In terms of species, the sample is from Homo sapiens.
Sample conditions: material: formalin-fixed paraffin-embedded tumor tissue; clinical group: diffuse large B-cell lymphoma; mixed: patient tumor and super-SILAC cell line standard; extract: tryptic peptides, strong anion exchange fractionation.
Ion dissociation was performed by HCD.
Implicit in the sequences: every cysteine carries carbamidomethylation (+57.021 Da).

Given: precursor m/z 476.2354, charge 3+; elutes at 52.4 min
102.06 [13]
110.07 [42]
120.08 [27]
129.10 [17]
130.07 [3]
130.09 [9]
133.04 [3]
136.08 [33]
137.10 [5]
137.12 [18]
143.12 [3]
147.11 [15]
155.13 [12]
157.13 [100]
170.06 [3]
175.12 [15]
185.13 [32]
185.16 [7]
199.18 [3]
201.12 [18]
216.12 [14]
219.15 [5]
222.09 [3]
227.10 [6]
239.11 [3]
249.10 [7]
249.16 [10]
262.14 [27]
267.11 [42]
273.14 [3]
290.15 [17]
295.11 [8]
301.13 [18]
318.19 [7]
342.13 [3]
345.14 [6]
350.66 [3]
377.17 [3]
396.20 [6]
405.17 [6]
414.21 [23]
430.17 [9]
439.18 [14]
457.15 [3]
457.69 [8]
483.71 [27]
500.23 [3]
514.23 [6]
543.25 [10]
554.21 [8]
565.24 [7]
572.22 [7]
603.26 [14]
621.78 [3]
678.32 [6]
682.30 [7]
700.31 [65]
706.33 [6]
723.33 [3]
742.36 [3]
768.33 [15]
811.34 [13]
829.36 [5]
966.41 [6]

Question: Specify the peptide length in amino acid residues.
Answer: Number of residues: 12.

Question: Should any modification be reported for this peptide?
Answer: None to report.

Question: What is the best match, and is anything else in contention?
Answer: ALLYHEPPEDDK
Estimated probability: 99%
Also possible: none close

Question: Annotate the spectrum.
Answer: 102.06: immonium E, 110.07: immonium H, 129.10: y1-H2O, 130.09: y1-NH3, 136.08: immonium Y, 147.11: y1, 157.13: a2, 185.13: b2, 227.10: int. EP, 262.14: y2, 273.14: int. YH-CO, 301.13: int. YH, 342.13: int. PED, 350.66: y6^2+, 377.17: y3, 414.21: int. LYH, 430.17: int. YHE, 439.18: int. PPED, 457.15: int. PEDD, 483.71: y8^2+, 543.25: int. LYHE, 554.21: int. PPEDD, 565.24: y9^2+, 603.26: y5, 621.78: y10^2+, 678.32: y11^2+, 682.30: y6-H2O, 700.31: y6, 811.34: y7-H2O, 829.36: y7, 966.41: y8

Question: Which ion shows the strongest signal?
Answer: The ion a2 accounts for m/z 157.13: the first 2 residues (AL), charge 1+, minus CO.

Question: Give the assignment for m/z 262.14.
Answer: That's y2 at m/z 262.14, in other words the last 2 residues (DK), charge 1+.